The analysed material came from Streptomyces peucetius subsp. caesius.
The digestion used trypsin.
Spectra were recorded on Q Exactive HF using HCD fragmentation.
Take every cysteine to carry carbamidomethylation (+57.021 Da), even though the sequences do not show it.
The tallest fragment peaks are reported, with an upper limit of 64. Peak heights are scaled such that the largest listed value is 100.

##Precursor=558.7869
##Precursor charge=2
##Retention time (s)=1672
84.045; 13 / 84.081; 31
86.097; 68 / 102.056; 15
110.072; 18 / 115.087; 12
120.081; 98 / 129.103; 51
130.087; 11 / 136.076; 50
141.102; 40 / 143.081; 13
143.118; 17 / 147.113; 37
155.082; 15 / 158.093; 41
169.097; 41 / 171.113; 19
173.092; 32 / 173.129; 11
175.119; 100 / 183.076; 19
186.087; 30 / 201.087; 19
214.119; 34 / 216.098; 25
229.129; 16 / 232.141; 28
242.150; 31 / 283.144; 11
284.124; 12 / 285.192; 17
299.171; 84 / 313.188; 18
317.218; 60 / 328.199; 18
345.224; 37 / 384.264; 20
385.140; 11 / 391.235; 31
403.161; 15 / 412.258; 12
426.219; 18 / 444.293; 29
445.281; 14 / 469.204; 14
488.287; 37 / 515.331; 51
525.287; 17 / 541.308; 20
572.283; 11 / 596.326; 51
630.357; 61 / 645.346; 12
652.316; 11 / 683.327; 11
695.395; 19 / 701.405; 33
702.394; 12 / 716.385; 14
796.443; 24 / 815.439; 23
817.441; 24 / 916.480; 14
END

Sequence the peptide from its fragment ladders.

The precursor sits at m/z 558.7869 with charge 2+, so the neutral mass is 1115.559 Da.

Reading from the C-terminal end, the y series starts at water plus a proton (19.018):
y1 175.119: +156.101 = R
y2 232.141: +57.022 = G
y3 345.224: +113.083 = L/I
y4 444.293: +99.069 = V
y5 515.331: +71.038 = A
y6 630.357: +115.026 = D
y8 815.439: +185.082 = maybe A + N, or G + Q; order not shown
y9 916.480: +101.041 = T
From the final y ion to the whole peptide (MH+): 200.09 = maybe A + E; order not shown

The steps fix {200.09}T{185.082}DAVLGR, where a mass stands for residues that they leave open. Read L as L or I.

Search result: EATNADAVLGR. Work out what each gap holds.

200.09 = EA (calculated 200.080)
185.082 = NA (calculated 185.080)
Its calculated mass is 1115.557 Da, and the precursor gives 1115.559.

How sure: very strong
Peak annotations:
ion	m/z
y1+	175.119
y2+	232.141
y3+	345.224
y4+	444.293
y5+	515.331
y6+	630.357
y8+	815.439
y9+	916.480
b2+	201.087
y1-NH3+	158.093
y3-NH3+	328.199
b2-H2O+	183.076
b3-H2O+	284.124
b5-H2O+	469.204
a1+	102.056
a2+	173.092
immonium E-H2O	84.045
immonium L/I	86.097